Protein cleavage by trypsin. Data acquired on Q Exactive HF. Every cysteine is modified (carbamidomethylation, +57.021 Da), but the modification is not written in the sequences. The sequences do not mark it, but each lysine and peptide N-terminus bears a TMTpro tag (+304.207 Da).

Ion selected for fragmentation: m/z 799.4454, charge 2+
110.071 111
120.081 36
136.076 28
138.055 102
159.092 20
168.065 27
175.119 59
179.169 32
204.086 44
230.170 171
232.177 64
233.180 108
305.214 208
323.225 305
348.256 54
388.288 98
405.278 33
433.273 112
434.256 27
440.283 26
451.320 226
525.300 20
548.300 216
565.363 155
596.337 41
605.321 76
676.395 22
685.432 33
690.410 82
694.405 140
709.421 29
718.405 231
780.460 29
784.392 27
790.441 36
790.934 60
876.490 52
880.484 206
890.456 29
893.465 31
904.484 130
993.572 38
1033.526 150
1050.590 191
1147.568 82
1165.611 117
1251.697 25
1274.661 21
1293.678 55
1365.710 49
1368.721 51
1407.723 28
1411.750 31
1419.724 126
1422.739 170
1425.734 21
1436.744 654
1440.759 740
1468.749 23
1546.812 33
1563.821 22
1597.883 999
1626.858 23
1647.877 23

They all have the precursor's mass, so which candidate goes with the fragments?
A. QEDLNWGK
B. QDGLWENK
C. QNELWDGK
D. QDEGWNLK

Chosen: B (QDGLWENK). The matched b and y ions number 6 for A, 14 for B, 4 for C and 6 for D.

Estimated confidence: 99%
Fragment assignments:
imm(W) 159.09
intact tag 305.21
a1 405.28
b1 433.27
y1 451.32
b2 548.30
y2 565.36
b3 605.32
y3-H2O 676.40
a4 690.41
y3 694.41
b4 718.41
prec-H2O++ 790.44
prec-NH3++ 790.93
a5 876.49
y4 880.48
b5 904.48
y5 993.57
b6 1033.53
y6 1050.59
b7 1147.57
y7 1165.61
prec 1597.88